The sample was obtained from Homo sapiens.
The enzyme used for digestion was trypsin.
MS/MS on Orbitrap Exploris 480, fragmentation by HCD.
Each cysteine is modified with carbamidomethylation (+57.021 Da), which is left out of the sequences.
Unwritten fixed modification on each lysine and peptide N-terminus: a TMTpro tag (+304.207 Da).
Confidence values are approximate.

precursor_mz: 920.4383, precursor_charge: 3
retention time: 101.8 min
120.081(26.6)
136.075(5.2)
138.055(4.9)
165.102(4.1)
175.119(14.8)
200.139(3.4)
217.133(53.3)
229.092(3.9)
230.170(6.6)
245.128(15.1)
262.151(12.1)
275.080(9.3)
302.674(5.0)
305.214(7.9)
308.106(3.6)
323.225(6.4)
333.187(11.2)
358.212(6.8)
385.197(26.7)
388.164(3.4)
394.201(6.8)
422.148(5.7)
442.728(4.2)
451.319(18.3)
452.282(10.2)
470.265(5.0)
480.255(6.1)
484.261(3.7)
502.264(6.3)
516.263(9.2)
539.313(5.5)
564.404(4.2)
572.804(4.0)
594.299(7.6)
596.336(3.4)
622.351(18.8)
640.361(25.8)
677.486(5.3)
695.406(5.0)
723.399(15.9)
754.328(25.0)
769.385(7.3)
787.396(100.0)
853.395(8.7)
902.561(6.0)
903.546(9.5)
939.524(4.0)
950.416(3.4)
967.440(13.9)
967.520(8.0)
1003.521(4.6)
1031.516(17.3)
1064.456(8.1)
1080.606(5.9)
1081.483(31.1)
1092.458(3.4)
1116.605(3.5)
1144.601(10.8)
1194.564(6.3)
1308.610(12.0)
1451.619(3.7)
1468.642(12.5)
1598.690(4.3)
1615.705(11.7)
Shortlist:
  FSTM[Oxidation]PFLFCNINNVCNFASR, 0.99
Modified residues: oxidation on M4
Formula: C116[13C]7H184N30[15N]2O34S3
Error: -2.2 ppm
Bond coverage: 18 of 19
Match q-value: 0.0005
From protein: Collagen alpha-1(IV) chain (COL4A1, P02462)
Neutral mass: 2758.293 Da
Peak assignments:
120.081(26.6) = immonium F
136.075(5.2) = unassigned
138.055(4.9) = unassigned
165.102(4.1) = unassigned
175.119(14.8) = y1
200.139(3.4) = unassigned
217.133(53.3) = internal PF-CO
229.092(3.9) = internal NN
230.170(6.6) = unassigned
245.128(15.1) = internal PF
262.151(12.1) = y2
275.080(9.3) = internal CN
302.674(5.0) = unassigned
305.214(7.9) = whole tag
308.106(3.6) = internal FC
323.225(6.4) = unassigned
333.187(11.2) = y3
358.212(6.8) = internal PFL
385.197(26.7) = unassigned
388.164(3.4) = internal CNI
394.201(6.8) = unassigned
422.148(5.7) = internal FCN
442.728(4.2) = unassigned
451.319(18.3) = unassigned
452.282(10.2) = b1
470.265(5.0) = unassigned
480.255(6.1) = y4
484.261(3.7) = unassigned
502.264(6.3) = unassigned
516.263(9.2) = unassigned
539.313(5.5) = b2
564.404(4.2) = unassigned
572.804(4.0) = unassigned
594.299(7.6) = y5
596.336(3.4) = unassigned
622.351(18.8) = b3-H2O
640.361(25.8) = b3
677.486(5.3) = unassigned
695.406(5.0) = unassigned
723.399(15.9) = b4-CH4SO
754.328(25.0) = y6
769.385(7.3) = b4-H2O
787.396(100.0) = b4
853.395(8.7) = y7
902.561(6.0) = unassigned
903.546(9.5) = unassigned
939.524(4.0) = unassigned
950.416(3.4) = y8-NH3
967.440(13.9) = y8
967.520(8.0) = b6-CH4SO
1003.521(4.6) = a6
1031.516(17.3) = b6
1064.456(8.1) = y9-NH3
1080.606(5.9) = b7-CH4SO
1081.483(31.1) = y9
1092.458(3.4) = unassigned
1116.605(3.5) = a7
1144.601(10.8) = b7
1194.564(6.3) = y10
1308.610(12.0) = y11
1451.619(3.7) = y12-NH3
1468.642(12.5) = y12
1598.690(4.3) = y13-NH3
1615.705(11.7) = y13